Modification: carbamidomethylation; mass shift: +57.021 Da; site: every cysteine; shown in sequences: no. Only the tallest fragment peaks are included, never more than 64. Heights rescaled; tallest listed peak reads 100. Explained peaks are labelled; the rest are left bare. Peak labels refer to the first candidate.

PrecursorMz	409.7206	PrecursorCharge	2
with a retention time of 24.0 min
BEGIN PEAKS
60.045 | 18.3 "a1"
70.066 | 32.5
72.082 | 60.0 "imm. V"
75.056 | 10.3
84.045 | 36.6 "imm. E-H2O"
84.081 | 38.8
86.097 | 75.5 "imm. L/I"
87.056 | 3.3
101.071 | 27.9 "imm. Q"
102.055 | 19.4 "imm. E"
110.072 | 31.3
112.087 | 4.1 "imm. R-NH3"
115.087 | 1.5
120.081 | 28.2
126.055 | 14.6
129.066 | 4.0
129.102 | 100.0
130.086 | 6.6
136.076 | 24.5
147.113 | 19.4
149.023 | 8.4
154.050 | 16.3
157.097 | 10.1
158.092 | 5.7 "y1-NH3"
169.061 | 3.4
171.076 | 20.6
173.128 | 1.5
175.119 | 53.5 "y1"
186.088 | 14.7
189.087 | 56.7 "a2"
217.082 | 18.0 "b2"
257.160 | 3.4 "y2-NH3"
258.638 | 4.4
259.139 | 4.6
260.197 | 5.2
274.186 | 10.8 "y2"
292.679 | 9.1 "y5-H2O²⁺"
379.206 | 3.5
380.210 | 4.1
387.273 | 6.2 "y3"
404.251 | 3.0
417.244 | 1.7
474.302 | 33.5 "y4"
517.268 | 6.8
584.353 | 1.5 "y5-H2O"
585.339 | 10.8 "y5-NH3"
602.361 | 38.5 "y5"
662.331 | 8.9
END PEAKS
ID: SEQSLVR (prob. 0.99)
Modifications: none | Chemical formula: C33H59N11O13 | Mass error: -3.3 ppm | Order not shown by the fragments: S1-E2

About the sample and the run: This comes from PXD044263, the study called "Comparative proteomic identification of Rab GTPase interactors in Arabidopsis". Species of origin: Arabidopsis thaliana. Sample details: strain: Col-0; material: roots; treatment: naphthyl acetic acid; dose: 5 µM; time: 3 days after treatment (17 days growth); medium: 0.3x Murashige and Skoog, 1% sucrose, liquid; extract: anti-GFP co-immunoprecipitation of crosslinked microsomes. The peptides come from proteins digested with trypsin. The experiment used Q Exactive as its mass spectrometer.